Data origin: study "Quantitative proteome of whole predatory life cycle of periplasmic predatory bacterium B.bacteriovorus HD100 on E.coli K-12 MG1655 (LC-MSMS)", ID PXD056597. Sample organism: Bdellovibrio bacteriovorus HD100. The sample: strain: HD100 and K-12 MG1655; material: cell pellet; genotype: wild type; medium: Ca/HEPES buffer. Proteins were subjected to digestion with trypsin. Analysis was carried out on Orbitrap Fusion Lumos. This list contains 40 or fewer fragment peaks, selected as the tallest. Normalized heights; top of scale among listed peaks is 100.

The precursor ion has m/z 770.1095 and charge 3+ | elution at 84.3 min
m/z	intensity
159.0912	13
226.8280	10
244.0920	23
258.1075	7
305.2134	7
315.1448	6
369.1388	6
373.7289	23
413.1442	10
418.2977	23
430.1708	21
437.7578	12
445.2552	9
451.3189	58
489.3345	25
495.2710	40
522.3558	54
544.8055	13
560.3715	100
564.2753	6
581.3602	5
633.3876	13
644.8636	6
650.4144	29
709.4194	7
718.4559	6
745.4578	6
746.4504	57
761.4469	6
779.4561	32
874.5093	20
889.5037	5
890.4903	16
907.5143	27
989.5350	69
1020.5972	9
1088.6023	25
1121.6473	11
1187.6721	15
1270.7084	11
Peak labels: 451.3189 = y1 +K(tmtpro), 522.3558 = y2 +A, 650.4144 = y3 +Q, 779.4561 = y4 +E, 907.5143 = y5 +Q, 1020.5972 = y6 +I, 1121.6473 = y7 +T, 418.2977 = b1 +(tmtpro)-L, 489.3345 = b2 +A, 560.3715 = b3 +A, 746.4504 = b4 +W, 874.5093 = b5 +Q, 989.5350 = b6 +D, 1088.6023 = b7 +V, 1187.6721 = b8 +V, 633.3876 = y3-NH3, 761.4469 = y4-H2O, 889.5037 = y5-H2O, 890.4903 = y5-NH3, 445.2552 = y5-H2O 2+, 1270.7084 = b9-H2O, 718.4559 = a4, 244.0920 = int. QD, 258.1075 = int. QE, 315.1448 = int. WQ, 430.1708 = int. WQD, 159.0912 = imm W, 305.2134 = whole tag
Top candidate: (tmtpro)-LAAWQDVVTIQEQAK(tmtpro)
Chance of being right: 99%
Formula: C92[13C]14H172N22[15N]4O30
Share of listed intensity explained: 83%
Protein match: Putative outer membrane protein (Bd3059, Q6MIT9)
Location: 221-235
Protein's organism: Bdellovibrio bacteriovorus